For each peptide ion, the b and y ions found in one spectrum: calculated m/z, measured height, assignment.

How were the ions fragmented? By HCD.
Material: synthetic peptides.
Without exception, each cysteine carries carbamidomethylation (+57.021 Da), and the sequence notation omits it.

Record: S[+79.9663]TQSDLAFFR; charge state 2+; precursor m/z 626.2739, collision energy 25
175.119 120 y1
269.053 40 b2
322.187 270 y2
397.112 60 b3
469.256 410 y3
484.144 30 b4
492.251 260 y8++
540.293 519 y4
542.775 60 y9++
599.171 30 b5
653.377 310 y5
768.404 280 y6
855.436 999 y7
983.495 190 y8
1084.542 40 y9

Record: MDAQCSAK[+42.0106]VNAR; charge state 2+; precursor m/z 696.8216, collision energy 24
175.119 70 y1
246.156 100 y2
247.075 230 b2
318.112 170 b3
360.199 430 y3
446.170 260 b4
459.267 370 y4
474.240 70 y8++
538.269 230 y9++
573.788 280 y10++
606.201 150 b5
629.373 320 y5
631.301 70 y11++
693.233 50 b6
700.410 310 y6
764.270 50 b7
787.442 699 y7
934.376 110 b8
947.473 999 y8
1033.444 130 b9
1075.531 120 y9
1146.568 70 y10
1218.524 10 b11
1261.595 50 y11

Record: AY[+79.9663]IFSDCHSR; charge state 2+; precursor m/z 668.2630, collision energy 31
175.119 110 y1
262.151 100 y2
315.074 999 b2
381.153 10 y6++
399.210 50 y3
428.158 460 b3
454.688 110 y7++
511.230 140 y8++
559.241 240 y4
575.227 20 b4
632.744 60 y9++
674.267 230 y5
761.299 669 y6
908.368 749 y7
1021.452 350 y8
1074.375 20 b8

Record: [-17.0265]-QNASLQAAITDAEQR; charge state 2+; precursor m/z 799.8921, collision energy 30
175.119 190 y1
226.082 50 b2
297.119 210 b3
303.178 200 y2
384.151 500 b4
432.220 140 y3
497.235 340 b5
503.257 280 y4
618.284 280 y5
625.294 230 b6
696.331 669 b7
719.332 959 y6
767.368 280 b8
832.416 719 y7
903.453 889 y8
974.490 999 y9
1102.549 559 y10
1215.633 70 y11

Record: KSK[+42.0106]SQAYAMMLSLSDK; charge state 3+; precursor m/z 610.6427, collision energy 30
147.113 120 y1
175.090 60 y3++
262.140 130 y2
301.169 70 b5++
336.687 170 b6++
349.172 340 y3
386.240 60 b3
397.210 30 y7++
418.219 110 b7++
453.738 220 b8++
462.256 240 y4
462.730 60 y8++
473.272 20 b4
519.258 90 b9++
549.288 819 y5
601.330 250 b5
662.372 919 y6
672.367 999 b6
793.412 979 y7
835.431 420 b7
906.468 699 b8
924.453 679 y8
995.490 500 y9
1037.508 380 b9
1158.553 90 y10
1168.549 90 b10

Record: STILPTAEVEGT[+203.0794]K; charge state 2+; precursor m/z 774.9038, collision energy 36
147.113 40 y1
189.087 450 b2
302.171 999 b3
415.255 200 b4
813.435 90 b8
912.504 40 b9
1134.552 50 y9

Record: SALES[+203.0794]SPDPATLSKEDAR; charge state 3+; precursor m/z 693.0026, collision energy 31
159.076 270 b2
175.119 40 y1
246.156 460 y2
272.160 390 b3
361.183 40 y3
401.203 160 b4
460.246 40 y8++
490.226 20 y4
544.291 759 y10++
601.804 70 y11++
618.321 30 y5
650.331 999 y12++
693.847 410 y13++
705.353 150 y6
818.437 80 y7
838.902 110 y14++
858.912 170 b15++
903.424 60 y15++
919.484 90 y8
990.521 20 y9
1087.574 430 y10
1202.601 50 y11
1299.654 280 y12
1386.686 90 y13

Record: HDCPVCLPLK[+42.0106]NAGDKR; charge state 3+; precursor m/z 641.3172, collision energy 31
175.119 140 y1
253.093 60 b2
303.214 460 y2
305.126 50 b5++
385.141 190 b6++
413.124 170 b3
415.728 50 y7++
475.262 70 y4
520.796 529 y9++
546.299 150 y5
609.245 390 b5
660.342 500 y6
755.414 80 y13++
769.276 400 b6
830.448 490 y7
835.429 90 y14++
882.360 509 b7
892.943 60 y15++
943.532 210 y8
1040.585 999 y9
1092.496 140 b9

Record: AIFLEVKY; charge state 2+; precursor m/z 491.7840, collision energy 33
182.081 220 y1
185.128 589 b2
310.176 999 y2
332.197 210 b3
399.723 50 y6++
409.245 470 y3
445.281 20 b4
538.287 410 y4
574.324 30 b5
651.371 430 y5
798.440 809 y6
911.524 20 y7

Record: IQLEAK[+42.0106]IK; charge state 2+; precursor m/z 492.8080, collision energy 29
147.113 70 y1
242.150 549 b2
260.197 70 y2
355.234 60 b3
430.302 70 y3
436.266 40 y7++
484.277 160 b4
501.340 180 y4
630.382 250 y5
725.419 10 b6
743.466 999 y6
871.525 100 y7

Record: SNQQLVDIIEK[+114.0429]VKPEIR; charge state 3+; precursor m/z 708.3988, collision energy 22
175.119 80 y1
202.082 290 b2
288.203 140 y2
330.141 210 b3
458.199 220 b4
492.303 90 y7++
514.298 310 y4
556.825 60 y8++
571.283 200 b5
613.367 190 y9++
669.909 140 y10++
691.867 30 b11++
727.422 709 y11++
776.956 979 y12++
785.379 30 b7
805.449 210 b13++
833.499 999 y13++
961.557 480 y15++